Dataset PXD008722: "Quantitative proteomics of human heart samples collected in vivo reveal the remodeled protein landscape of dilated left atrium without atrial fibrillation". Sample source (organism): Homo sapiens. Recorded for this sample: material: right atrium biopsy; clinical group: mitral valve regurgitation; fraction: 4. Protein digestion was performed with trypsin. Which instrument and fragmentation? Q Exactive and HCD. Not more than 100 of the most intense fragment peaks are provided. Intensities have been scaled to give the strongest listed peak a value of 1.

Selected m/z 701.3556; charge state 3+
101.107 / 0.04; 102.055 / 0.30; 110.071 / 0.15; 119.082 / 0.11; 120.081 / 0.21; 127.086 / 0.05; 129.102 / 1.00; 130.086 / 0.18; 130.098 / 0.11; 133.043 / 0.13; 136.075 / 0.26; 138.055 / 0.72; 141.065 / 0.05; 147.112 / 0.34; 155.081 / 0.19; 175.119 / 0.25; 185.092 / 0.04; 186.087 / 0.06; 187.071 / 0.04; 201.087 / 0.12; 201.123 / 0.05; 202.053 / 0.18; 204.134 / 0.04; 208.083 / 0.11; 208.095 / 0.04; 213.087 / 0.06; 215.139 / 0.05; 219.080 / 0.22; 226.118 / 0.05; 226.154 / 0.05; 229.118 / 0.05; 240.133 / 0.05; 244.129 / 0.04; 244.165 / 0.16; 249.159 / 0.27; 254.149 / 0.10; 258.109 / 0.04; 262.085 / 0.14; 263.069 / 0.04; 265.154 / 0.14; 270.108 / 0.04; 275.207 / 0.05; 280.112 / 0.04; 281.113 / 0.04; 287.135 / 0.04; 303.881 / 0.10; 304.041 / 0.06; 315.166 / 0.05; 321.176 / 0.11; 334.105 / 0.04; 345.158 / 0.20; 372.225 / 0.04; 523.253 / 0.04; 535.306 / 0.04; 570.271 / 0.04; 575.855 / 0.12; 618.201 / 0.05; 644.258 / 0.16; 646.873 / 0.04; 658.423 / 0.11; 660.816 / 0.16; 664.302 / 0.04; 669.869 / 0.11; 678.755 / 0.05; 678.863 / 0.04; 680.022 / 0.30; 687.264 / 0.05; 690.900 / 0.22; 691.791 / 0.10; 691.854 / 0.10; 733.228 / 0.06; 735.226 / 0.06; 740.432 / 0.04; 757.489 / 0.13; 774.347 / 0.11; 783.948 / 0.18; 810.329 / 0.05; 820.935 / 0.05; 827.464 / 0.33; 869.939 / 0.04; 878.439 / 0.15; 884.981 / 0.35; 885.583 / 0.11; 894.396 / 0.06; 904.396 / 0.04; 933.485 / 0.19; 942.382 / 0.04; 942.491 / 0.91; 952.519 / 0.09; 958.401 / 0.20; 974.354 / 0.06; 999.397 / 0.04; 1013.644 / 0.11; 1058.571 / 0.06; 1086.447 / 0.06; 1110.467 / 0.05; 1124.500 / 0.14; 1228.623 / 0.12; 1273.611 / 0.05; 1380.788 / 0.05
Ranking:
1. AM(+15.99)DDSSVTEHQKVELLRK 0.99
PTMs: oxidation on M2
Calculated mass: 2101.0474 Da
Matched intensity: 44%
Cleavages seen: 12 of 17
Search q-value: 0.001
Taxon: Homo sapiens
Residues whose order the peaks leave open: A1-M2, T8-E9, E14-R17
Peak identities: 129.102 is y1-H2O, 942.491 is y16++, 884.981 is y15++, 147.112 is y1, 827.464 is y14++, 680.022 is prec-CH4SO+++, 102.055 is imm E, 219.080 is b2, 690.900 is y11++, 933.485 is y16-H2O++, 155.081 is b2-CH4SO, 130.086 is y1-NH3, 783.948 is y13++, 110.071 is imm H, 757.489 is y6, 575.855 is y9++, 658.423 is y5, 885.583 is y7, 1013.644 is y8, 1380.788 is y11, 740.432 is y12++, 334.105 is b3, 270.108 is b3-CH4SO, 101.107 is imm K